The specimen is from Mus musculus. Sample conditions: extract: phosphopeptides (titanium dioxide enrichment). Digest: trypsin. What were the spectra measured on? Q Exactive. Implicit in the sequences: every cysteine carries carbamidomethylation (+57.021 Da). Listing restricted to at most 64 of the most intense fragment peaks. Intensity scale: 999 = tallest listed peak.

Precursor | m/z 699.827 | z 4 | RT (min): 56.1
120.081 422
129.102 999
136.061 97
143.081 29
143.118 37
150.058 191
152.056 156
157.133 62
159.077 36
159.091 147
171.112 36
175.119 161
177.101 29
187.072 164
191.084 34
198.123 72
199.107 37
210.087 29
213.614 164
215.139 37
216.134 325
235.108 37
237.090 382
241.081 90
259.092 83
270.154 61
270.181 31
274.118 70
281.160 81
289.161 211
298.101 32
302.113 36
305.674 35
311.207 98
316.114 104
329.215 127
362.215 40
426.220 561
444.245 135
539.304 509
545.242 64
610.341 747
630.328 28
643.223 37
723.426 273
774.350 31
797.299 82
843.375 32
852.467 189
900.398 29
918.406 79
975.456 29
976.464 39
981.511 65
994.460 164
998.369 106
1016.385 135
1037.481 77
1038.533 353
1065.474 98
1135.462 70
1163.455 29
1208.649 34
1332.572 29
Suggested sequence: SKLDWES(+79.97)FKEEEGIGEELAIHNR [99%]
Explained intensity: 63% | Bonds covered: 14 of 22 | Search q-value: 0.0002
Fragment annotation: 120.081 [immonium F], 143.118 [internal-GI-CO], 159.077 [internal-EG-CO], 159.091 [immonium W], 171.112 [internal-GI], 175.119 [y1], 187.072 [internal-EG], 198.123 [b2-H2O], 199.107 [b2-NH3], 213.614 [y3++], 216.134 [b2], 241.081 [internal-EE-H2O], 259.092 [internal-EE], 270.154 [y4++], 274.118 [internal-DW-CO], 289.161 [y2], 298.101 [internal-EEG-H2O], 302.113 [internal-DW], 305.674 [y5++], 311.207 [b3-H2O], 316.114 [internal-EEG], 329.215 [b3], 362.215 [y6++], 426.220 [y3], 444.245 [b4], 539.304 [y4], 610.341 [y5], 630.328 [b5], 723.426 [y6], 774.350 [b13-H3PO4++], 852.467 [y7], 975.456 [b8-H3PO4], 981.511 [y8], 1038.533 [y9], 1208.649 [y11]